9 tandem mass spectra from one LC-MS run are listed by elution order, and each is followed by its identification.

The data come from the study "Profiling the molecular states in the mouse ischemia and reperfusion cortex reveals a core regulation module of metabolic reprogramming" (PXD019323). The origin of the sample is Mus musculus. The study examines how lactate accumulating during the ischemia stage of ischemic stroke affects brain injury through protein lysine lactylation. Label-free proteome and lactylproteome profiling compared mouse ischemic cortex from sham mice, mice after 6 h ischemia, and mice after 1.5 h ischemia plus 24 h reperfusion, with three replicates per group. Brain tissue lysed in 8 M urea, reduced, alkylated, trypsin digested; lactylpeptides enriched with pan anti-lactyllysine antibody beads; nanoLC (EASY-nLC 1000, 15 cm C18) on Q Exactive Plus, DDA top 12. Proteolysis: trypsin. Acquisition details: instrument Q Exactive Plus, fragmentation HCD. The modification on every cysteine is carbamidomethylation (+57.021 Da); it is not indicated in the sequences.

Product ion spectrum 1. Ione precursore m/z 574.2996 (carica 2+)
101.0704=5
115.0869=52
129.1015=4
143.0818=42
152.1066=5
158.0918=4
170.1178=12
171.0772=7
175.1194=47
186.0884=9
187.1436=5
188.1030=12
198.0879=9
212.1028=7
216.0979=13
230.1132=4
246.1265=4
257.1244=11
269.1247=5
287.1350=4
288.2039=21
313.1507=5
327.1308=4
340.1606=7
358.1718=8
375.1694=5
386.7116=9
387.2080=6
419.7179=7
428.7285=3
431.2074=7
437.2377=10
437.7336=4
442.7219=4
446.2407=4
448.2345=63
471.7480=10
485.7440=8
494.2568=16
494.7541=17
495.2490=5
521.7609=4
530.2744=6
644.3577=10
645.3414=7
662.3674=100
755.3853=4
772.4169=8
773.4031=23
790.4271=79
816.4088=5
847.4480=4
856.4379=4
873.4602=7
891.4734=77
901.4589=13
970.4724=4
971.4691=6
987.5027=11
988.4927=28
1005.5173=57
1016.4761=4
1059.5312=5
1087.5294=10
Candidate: AANTQK[hydroxyisobutyryl]CIR [90%]
Bond coverage: 7 of 8
Matched peaks: 175.12 (y1+ +R) | 288.20 (y2+ +I) | 448.23 (y3+ +C) | 662.37 (y4+ +K[hydroxyisobutyryl]) | 790.43 (y5+ +Q) | 891.47 (y6+ +T) | 446.24 (y6++) | 1005.52 (y7+ +N) | 143.08 (b2+ +AA) | 257.12 (b3+ +N) | 358.17 (b4+ +T) | 158.09 (y1-NH3+) | 431.21 (y3-NH3+) | 644.36 (y4-H2O+) | 645.34 (y4-NH3+) | 773.40 (y5-NH3+) | 873.46 (y6-H2O+) | 437.24 (y6-H2O++) | 987.50 (y7-H2O+) | 988.49 (y7-NH3+) | 494.26 (y7-H2O++) | 494.75 (y7-NH3++) | 1059.53 (y8-NH3+) | 340.16 (b4-H2O+) | 115.09 (a2+) | 186.09 (int. AN) | 188.10 (int. NT-CO) | 198.09 (int. NT-H2O) | 212.10 (int. TQ-H2O) | 216.10 (int. NT) | 230.11 (int. TQ) | 269.12 (int. ANT-H2O) | 287.14 (int. ANT) | 375.17 (int. K[hydroxyisobutyryl]C) | 101.07 (Q immonium)

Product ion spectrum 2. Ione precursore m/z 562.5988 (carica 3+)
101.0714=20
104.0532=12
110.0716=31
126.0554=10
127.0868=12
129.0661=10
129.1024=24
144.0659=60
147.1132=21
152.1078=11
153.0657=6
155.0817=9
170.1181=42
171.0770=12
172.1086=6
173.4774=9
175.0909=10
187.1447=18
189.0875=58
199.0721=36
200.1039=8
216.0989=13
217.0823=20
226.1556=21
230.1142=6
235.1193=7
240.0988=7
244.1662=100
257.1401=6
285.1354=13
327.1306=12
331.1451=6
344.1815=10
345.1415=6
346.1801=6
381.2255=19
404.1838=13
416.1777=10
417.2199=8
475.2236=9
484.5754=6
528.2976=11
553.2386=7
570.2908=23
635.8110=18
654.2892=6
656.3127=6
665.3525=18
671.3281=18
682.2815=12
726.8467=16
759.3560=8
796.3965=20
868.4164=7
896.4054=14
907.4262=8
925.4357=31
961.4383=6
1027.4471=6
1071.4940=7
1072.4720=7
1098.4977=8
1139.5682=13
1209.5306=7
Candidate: DTQAMK[hydroxyisobutyryl]EMHFHPK [90%]
Bond coverage: 11 of 12
Matched peaks: 147.11 (y1+ +K) | 244.17 (y2+ +P) | 381.23 (y3+ +H) | 528.30 (y4+ +F) | 665.35 (y5+ +H) | 796.40 (y6+ +M) | 925.44 (y7+ +E) | 1139.57 (y8+ +K[hydroxyisobutyryl]) | 570.29 (y8++) | 635.81 (y9++ +M) | 671.33 (y10++ +A) | 217.08 (b2+ +DT) | 345.14 (b3+ +Q) | 416.18 (b4+ +A) | 129.10 (y1-H2O+) | 226.16 (y2-H2O+) | 907.43 (y7-H2O+) | 726.85 (y11-NH3++) | 199.07 (b2-H2O+) | 327.13 (b3-H2O+) | 189.09 (a2+) | 172.11 (int. QA-CO) | 200.10 (int. QA) | 230.11 (int. TQ) | 235.12 (int. HP) | 257.14 (int. HF-CO) | 285.14 (int. HF) | 331.15 (int. QAM) | 344.18 (int. K[hydroxyisobutyryl]E) | 346.18 (int. MK[hydroxyisobutyryl]) | 417.22 (int. AMK[hydroxyisobutyryl]) | 475.22 (int. MK[hydroxyisobutyryl]E) | 553.24 (int. MHFH) | 101.07 (Q immonium) | 104.05 (M immonium) | 110.07 (H immonium)

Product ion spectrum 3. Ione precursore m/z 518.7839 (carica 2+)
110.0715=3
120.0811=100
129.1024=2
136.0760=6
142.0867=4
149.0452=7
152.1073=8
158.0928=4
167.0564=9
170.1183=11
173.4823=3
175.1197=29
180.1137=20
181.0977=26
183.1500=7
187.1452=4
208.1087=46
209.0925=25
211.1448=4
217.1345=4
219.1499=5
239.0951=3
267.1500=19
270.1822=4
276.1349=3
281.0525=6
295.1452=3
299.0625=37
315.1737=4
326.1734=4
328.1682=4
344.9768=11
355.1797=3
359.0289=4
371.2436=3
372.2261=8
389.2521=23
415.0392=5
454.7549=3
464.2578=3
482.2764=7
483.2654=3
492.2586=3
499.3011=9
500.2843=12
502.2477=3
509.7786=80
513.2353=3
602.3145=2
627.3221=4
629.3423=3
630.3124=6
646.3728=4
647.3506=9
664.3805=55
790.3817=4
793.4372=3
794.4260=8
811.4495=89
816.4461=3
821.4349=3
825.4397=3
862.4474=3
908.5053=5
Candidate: QPFFQK[hydroxyisobutyryl]R [90%]
Bond coverage: 5 of 6
Matched peaks: 175.12 (y1+ +R) | 389.25 (y2+ +K[hydroxyisobutyryl]) | 664.38 (y4+ +FQ) | 811.45 (y5+ +F) | 908.51 (y6+ +P) | 454.75 (y6++) | 862.45 (b6+) | 158.09 (y1-NH3+) | 371.24 (y2-H2O+) | 372.23 (y2-NH3+) | 499.30 (y3-H2O+) | 500.28 (y3-NH3+) | 646.37 (y4-H2O+) | 647.35 (y4-NH3+) | 794.43 (y5-NH3+) | 208.11 (b2-H2O+) | 209.09 (b2-NH3+) | 355.18 (b3-H2O+) | 502.25 (b4-H2O+) | 630.31 (b5-H2O+) | 509.78 (precursor-H2O++) | 267.15 (int. FF-CO) | 276.13 (int. FQ) | 295.15 (int. FF) | 120.08 (F immonium)

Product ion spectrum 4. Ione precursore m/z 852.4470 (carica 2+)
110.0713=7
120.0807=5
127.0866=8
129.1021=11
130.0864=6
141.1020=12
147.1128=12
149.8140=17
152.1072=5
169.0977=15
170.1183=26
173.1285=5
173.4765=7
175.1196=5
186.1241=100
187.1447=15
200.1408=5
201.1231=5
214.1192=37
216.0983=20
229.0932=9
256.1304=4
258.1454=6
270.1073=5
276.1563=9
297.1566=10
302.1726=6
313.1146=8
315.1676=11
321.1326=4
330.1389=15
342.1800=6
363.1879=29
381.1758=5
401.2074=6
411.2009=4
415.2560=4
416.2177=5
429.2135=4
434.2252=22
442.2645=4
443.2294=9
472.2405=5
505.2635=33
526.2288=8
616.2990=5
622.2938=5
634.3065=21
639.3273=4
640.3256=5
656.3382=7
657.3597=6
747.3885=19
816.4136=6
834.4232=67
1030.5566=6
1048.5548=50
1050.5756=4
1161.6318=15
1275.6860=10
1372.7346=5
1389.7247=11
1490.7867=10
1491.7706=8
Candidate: NVTNNLK[hydroxyisobutyryl]SLEAASEK [90%]
Bond coverage: 13 of 14
Matched peaks: 147.11 (y1+ +K) | 276.16 (y2+ +E) | 363.19 (y3+ +S) | 434.23 (y4+ +A) | 505.26 (y5+ +A) | 634.31 (y6+ +E) | 747.39 (y7+ +L) | 834.42 (y8+ +S) | 1048.55 (y9+ +K[hydroxyisobutyryl]) | 1161.63 (y10+ +L) | 1275.69 (y11+ +N) | 1389.72 (y12+ +N) | 1490.79 (y13+ +T) | 214.12 (b2+ +NV) | 315.17 (b3+ +T) | 429.21 (b4+ +N) | 656.34 (b6+ +NL) | 129.10 (y1-H2O+) | 130.09 (y1-NH3+) | 258.15 (y2-H2O+) | 416.22 (y4-H2O+) | 616.30 (y6-H2O+) | 816.41 (y8-H2O+) | 297.16 (b3-H2O+) | 411.20 (b4-H2O+) | 526.23 (b5-NH3+) | 186.12 (a2+) | 173.13 (int. VT-CO) | 201.12 (int. VT) | 216.10 (int. TN) | 229.09 (int. NN) | 302.17 (int. K[hydroxyisobutyryl]S) | 330.14 (int. TNN) | 342.18 (int. NNL) | 401.21 (int. SLEA) | 415.26 (int. LK[hydroxyisobutyryl]S) | 442.26 (int. NLK[hydroxyisobutyryl]) | 443.23 (int. TNNL)

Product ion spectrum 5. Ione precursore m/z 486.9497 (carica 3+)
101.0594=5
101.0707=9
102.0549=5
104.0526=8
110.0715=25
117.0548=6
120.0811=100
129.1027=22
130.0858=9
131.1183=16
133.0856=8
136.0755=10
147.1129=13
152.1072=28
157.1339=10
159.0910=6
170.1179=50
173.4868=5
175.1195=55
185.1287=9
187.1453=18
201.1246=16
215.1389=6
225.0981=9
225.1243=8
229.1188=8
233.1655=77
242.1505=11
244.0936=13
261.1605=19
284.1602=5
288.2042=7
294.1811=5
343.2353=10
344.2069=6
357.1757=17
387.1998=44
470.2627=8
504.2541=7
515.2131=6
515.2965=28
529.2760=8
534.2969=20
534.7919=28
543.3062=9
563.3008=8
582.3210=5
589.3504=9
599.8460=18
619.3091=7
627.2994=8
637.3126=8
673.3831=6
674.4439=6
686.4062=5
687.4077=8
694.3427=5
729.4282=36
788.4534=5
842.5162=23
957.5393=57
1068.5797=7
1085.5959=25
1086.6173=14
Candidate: IFLQDIK[hydroxyisobutyryl]KPDR [90%]
Bond coverage: 9 of 10
Matched peaks: 175.12 (y1+ +R) | 387.20 (y3+ +PD) | 515.30 (y4+ +K) | 729.43 (y5+ +K[hydroxyisobutyryl]) | 842.52 (y6+ +I) | 957.54 (y7+ +D) | 1085.60 (y8+ +Q) | 543.31 (y8++) | 599.85 (y9++ +L) | 673.38 (y10++ +F) | 261.16 (b2+ +IF) | 1068.58 (y8-NH3+) | 534.30 (y8-H2O++) | 534.79 (y8-NH3++) | 233.17 (a2+) | 201.12 (int. DI-CO) | 229.12 (int. DI) | 242.15 (int. LQ) | 244.09 (int. QD) | 343.24 (int. K[hydroxyisobutyryl]K) | 357.18 (int. LQD) | 470.26 (int. LQDI) | 101.07 (Q immonium) | 120.08 (F immonium)

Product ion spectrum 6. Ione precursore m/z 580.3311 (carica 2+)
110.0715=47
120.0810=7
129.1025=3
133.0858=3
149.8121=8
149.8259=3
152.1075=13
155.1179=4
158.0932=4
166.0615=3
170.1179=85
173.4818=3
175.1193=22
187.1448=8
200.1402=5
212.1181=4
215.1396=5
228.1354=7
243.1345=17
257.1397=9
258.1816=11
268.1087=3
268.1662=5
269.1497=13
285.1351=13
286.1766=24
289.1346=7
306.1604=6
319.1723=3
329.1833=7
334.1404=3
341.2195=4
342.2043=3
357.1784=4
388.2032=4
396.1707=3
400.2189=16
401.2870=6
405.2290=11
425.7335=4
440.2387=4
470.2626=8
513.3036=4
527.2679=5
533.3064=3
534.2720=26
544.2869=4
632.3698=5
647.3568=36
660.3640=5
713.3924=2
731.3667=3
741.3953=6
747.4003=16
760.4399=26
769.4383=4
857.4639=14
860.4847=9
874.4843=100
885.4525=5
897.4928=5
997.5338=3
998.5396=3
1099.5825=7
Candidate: AK[hydroxyisobutyryl]NLIEVMR [90%]
Bond coverage: 7 of 8
Matched peaks: 175.12 (y1+ +R) | 306.16 (y2+ +M) | 405.23 (y3+ +V) | 534.27 (y4+ +E) | 647.36 (y5+ +I) | 760.44 (y6+ +L) | 874.48 (y7+ +N) | 286.18 (b2+ +AK[hydroxyisobutyryl]) | 400.22 (b3+ +N) | 513.30 (b4+ +L) | 158.09 (y1-NH3+) | 289.13 (y2-NH3+) | 388.20 (y3-NH3+) | 857.46 (y7-NH3+) | 268.17 (b2-H2O+) | 269.15 (b2-NH3+) | 258.18 (a2+) | 200.14 (int. NL-CO) | 215.14 (int. IE-CO) | 228.14 (int. NL) | 243.13 (int. IE) | 329.18 (int. K[hydroxyisobutyryl]N) | 341.22 (int. NLI) | 342.20 (int. IEV) | 470.26 (int. NLIE)

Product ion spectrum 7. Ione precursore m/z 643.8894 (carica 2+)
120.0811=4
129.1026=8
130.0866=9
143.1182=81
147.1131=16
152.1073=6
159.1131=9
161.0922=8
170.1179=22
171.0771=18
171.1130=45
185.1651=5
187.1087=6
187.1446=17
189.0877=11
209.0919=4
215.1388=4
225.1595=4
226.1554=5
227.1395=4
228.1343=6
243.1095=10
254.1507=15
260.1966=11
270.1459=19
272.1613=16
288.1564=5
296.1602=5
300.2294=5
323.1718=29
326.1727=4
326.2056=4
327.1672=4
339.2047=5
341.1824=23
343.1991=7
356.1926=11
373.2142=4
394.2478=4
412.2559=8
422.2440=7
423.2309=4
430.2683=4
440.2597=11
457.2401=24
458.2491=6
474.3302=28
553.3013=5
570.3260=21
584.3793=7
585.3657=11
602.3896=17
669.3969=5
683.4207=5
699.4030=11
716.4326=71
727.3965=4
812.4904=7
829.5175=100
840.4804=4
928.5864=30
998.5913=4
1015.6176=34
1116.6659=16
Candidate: GLTSVINQK[hydroxyisobutyryl]LK [90%]
Bond coverage: 9 of 10
Matched peaks: 147.11 (y1+ +K) | 260.20 (y2+ +L) | 474.33 (y3+ +K[hydroxyisobutyryl]) | 602.39 (y4+ +Q) | 716.43 (y5+ +N) | 829.52 (y6+ +I) | 928.59 (y7+ +V) | 1015.62 (y8+ +S) | 1116.67 (y9+ +T) | 171.11 (b2+ +GL) | 272.16 (b3+ +T) | 129.10 (y1-H2O+) | 130.09 (y1-NH3+) | 584.38 (y4-H2O+) | 585.37 (y4-NH3+) | 699.40 (y5-NH3+) | 812.49 (y6-NH3+) | 998.59 (y8-NH3+) | 254.15 (b3-H2O+) | 341.18 (b4-H2O+) | 143.12 (a2+) | 159.11 (int. SV-CO) | 161.09 (int. TS-CO) | 171.08 (int. TS-H2O) | 187.11 (int. SV) | 187.14 (int. LT-CO) | 189.09 (int. TS) | 215.14 (int. LT) | 228.13 (int. IN) | 243.11 (int. NQ) | 270.15 (int. TSV-H2O) | 288.16 (int. TSV) | 343.20 (int. QK[hydroxyisobutyryl]) | 356.19 (int. INQ) | 457.24 (int. NQK[hydroxyisobutyryl]) | 570.33 (int. INQK[hydroxyisobutyryl])

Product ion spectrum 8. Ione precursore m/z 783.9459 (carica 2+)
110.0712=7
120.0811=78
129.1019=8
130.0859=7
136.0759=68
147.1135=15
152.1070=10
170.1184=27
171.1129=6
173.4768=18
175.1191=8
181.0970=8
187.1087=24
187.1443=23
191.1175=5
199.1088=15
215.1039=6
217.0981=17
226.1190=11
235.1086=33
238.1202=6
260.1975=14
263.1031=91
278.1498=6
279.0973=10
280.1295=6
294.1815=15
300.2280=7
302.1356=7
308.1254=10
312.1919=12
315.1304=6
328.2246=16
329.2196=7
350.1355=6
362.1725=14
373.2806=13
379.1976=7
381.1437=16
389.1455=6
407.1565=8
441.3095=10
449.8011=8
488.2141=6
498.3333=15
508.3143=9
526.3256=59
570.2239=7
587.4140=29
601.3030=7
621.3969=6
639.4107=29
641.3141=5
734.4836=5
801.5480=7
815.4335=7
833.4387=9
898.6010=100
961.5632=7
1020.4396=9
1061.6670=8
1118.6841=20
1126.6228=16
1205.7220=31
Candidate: FDVSGYPTIK[hydroxyisobutyryl]ILK [90%]
Bond coverage: 10 of 12
Matched peaks: 147.11 (y1+ +K) | 260.20 (y2+ +L) | 373.28 (y3+ +I) | 587.41 (y4+ +K[hydroxyisobutyryl]) | 801.55 (y6+ +TI) | 898.60 (y7+ +P) | 449.80 (y7++) | 1061.67 (y8+ +Y) | 1118.68 (y9+ +G) | 1205.72 (y10+ +S) | 263.10 (b2+ +FD) | 362.17 (b3+ +V) | 129.10 (y1-H2O+) | 130.09 (y1-NH3+) | 488.21 (b5-H2O+) | 235.11 (a2+) | 171.11 (int. PT-CO) | 181.10 (int. PT-H2O) | 187.11 (int. VS) | 199.11 (int. PT) | 215.10 (int. DV) | 294.18 (int. PTI-H2O) | 300.23 (int. IK[hydroxyisobutyryl]-CO) | 302.14 (int. DVS) | 308.13 (int. SGY) | 312.19 (int. PTI) | 328.22 (int. IK[hydroxyisobutyryl]) | 441.31 (int. IK[hydroxyisobutyryl]I) | 526.33 (int. PTIK[hydroxyisobutyryl]) | 639.41 (int. PTIK[hydroxyisobutyryl]I) | 120.08 (F immonium) | 136.08 (Y immonium)

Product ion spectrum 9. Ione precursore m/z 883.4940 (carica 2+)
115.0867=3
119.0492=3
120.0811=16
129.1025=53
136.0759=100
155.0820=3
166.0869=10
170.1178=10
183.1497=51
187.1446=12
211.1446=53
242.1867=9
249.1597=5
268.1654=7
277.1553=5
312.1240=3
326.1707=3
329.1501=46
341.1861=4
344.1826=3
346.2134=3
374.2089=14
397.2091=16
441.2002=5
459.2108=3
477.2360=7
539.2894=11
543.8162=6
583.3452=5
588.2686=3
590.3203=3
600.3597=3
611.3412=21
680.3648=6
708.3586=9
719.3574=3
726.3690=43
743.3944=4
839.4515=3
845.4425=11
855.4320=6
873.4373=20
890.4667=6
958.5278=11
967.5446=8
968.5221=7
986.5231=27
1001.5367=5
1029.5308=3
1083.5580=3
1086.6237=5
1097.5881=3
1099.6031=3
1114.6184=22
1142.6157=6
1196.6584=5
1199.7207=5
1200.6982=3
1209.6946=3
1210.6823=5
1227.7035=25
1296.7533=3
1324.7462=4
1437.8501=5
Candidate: LKPGLEK[hydroxyisobutyryl]DFLPLYF [90%]
Bond coverage: 7 of 13
Matched peaks: 166.09 (y1+ +F) | 329.15 (y2+ +Y) | 539.29 (y4+ +PL) | 242.19 (b2+ +LK) | 967.54 (b8+) | 1114.62 (b9+ +F) | 1227.70 (b10+ +L) | 1324.75 (b11+ +P) | 1437.85 (b12+ +L) | 1097.59 (b9-NH3+) | 1209.69 (b10-H2O+) | 1210.68 (b10-NH3+) | 1086.62 (a9+) | 1296.75 (a11+) | 268.17 (int. PGL) | 374.21 (int. PLY) | 397.21 (int. PGLE) | 441.20 (int. EK[hydroxyisobutyryl]D-H2O) | 459.21 (int. EK[hydroxyisobutyryl]D) | 477.24 (int. K[hydroxyisobutyryl]DF) | 590.32 (int. K[hydroxyisobutyryl]DFL) | 611.34 (int. PGLEK[hydroxyisobutyryl]) | 726.37 (int. PGLEK[hydroxyisobutyryl]D) | 120.08 (F immonium) | 136.08 (Y immonium)